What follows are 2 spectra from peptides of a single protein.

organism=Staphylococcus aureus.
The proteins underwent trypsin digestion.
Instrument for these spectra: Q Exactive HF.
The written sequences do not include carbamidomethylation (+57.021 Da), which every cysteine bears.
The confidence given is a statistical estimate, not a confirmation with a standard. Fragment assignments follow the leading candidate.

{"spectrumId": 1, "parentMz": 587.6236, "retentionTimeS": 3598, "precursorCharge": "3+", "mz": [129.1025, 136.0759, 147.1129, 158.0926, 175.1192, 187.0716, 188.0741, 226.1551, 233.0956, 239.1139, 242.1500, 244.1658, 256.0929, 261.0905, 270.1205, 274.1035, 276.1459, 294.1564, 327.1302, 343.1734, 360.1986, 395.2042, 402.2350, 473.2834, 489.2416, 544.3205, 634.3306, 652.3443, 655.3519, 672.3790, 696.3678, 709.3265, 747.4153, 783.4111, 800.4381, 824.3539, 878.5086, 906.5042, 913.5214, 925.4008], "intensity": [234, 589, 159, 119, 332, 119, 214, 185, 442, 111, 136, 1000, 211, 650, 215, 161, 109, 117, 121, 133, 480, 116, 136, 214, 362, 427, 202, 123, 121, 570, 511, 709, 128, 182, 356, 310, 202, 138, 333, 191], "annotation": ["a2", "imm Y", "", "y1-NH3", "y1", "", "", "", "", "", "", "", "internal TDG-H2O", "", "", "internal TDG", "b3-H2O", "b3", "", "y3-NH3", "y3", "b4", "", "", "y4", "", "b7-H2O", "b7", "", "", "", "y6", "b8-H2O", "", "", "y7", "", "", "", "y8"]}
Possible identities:
1. GVHTLGSLATDGYENAR (99%)

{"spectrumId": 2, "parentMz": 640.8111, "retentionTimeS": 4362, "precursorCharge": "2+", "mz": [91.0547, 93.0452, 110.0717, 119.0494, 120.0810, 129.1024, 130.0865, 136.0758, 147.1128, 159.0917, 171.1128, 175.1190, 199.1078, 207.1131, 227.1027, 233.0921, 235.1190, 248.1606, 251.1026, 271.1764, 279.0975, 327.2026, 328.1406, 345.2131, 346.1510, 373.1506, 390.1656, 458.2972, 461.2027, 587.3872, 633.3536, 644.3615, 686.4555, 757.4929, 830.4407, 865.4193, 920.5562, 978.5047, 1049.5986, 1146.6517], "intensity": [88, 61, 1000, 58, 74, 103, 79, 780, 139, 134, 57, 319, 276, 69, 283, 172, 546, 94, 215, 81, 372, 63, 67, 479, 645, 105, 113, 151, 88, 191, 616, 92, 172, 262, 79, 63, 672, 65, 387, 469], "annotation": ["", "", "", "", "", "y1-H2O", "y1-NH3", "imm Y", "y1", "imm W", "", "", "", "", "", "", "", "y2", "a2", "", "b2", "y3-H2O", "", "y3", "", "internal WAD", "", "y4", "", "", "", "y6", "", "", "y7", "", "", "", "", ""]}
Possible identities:
1. YDATWADLPTK (99%)

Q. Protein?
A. Probable cysteine desulfurase (csd, P63518).

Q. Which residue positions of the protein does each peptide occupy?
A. GVHTLGSLATDGYENAR (60-76), YDATWADLPTK (265-275).

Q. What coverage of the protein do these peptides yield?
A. The protein has 413 residues and they cover 28 of them (7%).